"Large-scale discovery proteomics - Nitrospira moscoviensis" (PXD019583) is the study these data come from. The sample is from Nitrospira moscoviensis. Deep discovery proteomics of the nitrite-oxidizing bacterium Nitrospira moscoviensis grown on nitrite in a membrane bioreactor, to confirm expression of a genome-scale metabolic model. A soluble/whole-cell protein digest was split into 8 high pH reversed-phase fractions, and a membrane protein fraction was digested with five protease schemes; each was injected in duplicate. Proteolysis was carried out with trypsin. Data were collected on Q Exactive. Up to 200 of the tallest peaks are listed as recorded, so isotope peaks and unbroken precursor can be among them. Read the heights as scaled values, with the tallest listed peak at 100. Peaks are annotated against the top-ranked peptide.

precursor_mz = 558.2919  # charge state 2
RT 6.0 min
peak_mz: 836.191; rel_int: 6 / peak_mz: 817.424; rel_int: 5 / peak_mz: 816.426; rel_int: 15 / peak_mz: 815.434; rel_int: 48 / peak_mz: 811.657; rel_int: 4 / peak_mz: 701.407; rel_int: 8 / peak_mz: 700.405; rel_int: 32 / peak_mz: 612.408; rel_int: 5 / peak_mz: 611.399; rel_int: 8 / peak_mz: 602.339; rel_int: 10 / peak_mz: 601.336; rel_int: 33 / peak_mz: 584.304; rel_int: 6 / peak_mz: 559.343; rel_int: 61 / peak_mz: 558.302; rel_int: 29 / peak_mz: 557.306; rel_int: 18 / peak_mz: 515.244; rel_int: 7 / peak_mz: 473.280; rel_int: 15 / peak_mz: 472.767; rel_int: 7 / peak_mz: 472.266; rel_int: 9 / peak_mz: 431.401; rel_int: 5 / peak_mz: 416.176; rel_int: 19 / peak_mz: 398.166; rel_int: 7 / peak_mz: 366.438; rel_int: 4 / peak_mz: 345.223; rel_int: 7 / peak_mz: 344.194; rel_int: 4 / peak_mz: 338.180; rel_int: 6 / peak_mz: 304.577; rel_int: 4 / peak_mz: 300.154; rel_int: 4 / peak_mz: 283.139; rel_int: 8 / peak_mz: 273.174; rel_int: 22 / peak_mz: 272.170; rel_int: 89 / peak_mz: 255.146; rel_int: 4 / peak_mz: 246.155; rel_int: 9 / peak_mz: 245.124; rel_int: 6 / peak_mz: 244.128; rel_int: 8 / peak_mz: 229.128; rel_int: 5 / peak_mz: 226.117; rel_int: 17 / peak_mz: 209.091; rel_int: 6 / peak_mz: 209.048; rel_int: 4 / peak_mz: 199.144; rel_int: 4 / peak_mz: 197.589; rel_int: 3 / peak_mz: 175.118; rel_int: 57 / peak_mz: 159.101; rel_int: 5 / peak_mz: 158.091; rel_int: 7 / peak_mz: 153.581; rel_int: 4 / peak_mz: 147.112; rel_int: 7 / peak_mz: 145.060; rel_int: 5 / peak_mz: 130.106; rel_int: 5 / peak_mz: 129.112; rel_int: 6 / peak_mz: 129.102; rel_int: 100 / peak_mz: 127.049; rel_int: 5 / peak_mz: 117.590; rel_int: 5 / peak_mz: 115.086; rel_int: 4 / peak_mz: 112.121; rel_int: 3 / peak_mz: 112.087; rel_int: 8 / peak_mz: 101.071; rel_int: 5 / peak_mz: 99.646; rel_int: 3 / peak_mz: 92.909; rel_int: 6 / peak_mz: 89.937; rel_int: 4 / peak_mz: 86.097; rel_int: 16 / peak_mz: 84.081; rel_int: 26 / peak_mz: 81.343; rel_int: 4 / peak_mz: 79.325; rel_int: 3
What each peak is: 175.118 y1+, 246.155 y2+, 345.223 y3+, 473.280 y4+, 601.336 y5+, 700.405 y6+, 815.434 y7+, 472.266 y8++, 416.176 b4+, 515.244 b5+, 158.091 y1-NH3+, 229.128 y2-NH3+, 283.139 b3-H2O+, 398.166 b4-H2O+, 145.060 a2+, 84.081 imm K-NH3, 101.071 imm Q, 112.087 imm R-NH3, 129.112 imm R, 472.767 y8++ isotope, 602.339 y5+ isotope, 701.407 y6+ isotope
Proposed peptides:
  GDKDVQQVAR	99%
Calculated mass: 1114.5731 Da; Explained intensity: 39%; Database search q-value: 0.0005; Source protein: Tryptophan synthase beta chain (trpB, A0A0K2GDL4); Taxon: Nitrospira moscoviensis; Residues whose order the peaks leave open: G1-D2